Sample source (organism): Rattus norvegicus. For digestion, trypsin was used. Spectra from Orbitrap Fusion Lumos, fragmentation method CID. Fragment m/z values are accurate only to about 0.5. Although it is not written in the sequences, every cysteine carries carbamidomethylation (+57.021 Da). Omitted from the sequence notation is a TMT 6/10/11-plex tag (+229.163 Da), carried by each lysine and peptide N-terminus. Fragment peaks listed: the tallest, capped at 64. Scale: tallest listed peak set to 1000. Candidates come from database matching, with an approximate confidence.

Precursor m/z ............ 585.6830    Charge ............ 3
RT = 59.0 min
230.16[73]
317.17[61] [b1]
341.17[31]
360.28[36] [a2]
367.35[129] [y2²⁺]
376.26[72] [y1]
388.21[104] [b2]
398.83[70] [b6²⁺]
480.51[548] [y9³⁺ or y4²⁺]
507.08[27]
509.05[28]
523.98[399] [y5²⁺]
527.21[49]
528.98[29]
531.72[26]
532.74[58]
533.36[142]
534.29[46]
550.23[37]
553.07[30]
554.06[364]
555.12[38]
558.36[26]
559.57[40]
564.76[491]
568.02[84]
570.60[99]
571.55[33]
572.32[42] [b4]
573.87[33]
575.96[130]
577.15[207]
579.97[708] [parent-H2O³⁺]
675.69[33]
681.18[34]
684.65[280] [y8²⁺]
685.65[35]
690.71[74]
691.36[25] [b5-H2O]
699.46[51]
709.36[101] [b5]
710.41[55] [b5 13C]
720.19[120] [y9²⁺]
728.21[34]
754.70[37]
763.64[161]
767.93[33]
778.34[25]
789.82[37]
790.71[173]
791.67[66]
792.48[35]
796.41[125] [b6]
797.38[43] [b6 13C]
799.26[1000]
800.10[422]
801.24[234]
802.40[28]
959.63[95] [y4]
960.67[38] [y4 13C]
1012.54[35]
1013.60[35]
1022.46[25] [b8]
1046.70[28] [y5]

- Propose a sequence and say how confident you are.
  SAPSHSPEKK
How sure: secure, 99%

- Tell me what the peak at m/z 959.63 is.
  m/z 959.63 is assigned as y4, that is, the last 4 residues (PEKK), charge 1+.

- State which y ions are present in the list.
  y1, y2, y4, y5, y8 and y9.

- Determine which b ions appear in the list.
  b1, b2, b4, b5, b6 and b8.